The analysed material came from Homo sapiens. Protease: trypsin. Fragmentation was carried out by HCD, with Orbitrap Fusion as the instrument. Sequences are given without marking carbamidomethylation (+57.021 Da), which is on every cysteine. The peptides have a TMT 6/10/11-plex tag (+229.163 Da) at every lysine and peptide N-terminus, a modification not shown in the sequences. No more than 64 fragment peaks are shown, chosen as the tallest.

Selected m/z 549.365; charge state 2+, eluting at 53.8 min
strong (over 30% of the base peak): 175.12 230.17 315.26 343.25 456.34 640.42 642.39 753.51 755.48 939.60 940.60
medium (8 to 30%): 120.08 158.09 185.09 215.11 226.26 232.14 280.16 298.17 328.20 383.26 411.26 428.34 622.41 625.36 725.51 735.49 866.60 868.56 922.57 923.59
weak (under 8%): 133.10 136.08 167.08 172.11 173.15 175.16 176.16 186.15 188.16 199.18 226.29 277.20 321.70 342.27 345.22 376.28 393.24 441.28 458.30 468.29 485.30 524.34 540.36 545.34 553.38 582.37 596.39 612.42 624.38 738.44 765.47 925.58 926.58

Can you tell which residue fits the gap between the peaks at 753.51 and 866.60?
That is a gap of 113.09, so it matches leucine or isoleucine (L/I) (residue mass 113.08).

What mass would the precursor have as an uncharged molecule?
Taking the proton mass 1.00728 off the m/z and then multiplying by 2 gives 1096.715 Da.

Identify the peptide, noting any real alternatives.
1. LLPSLIGR [high]

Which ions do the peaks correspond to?
y1-NH3 (158.09), internal-PS-H2O (167.08), y1 (175.12), internal-PS (185.09), y2-NH3 (215.11), tag ion (230.17), y2 (232.14), internal-LPS-H2O (280.16), internal-LPS (298.17), a1 (315.26), y6(2+) (321.70), y3-NH3 (328.20), b1 (343.25), y3 (345.22), internal-LPSL (411.26), a2 (428.34), y4-NH3 (441.28), b2 (456.34), y4 (458.30), precursor-H2O(2+) (540.36), y5 (545.34), a4 (612.42), b4-H2O (622.41), y6-H2O (624.38), y6-NH3 (625.36), b4 (640.42), y6 (642.39), a5 (725.51), b5-H2O (735.49), y7-NH3 (738.44), b5 (753.51), y7 (755.48), b6 (866.60)

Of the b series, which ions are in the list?
b1, b2, b4, b5 and b6.

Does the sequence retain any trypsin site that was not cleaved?
No missed sites.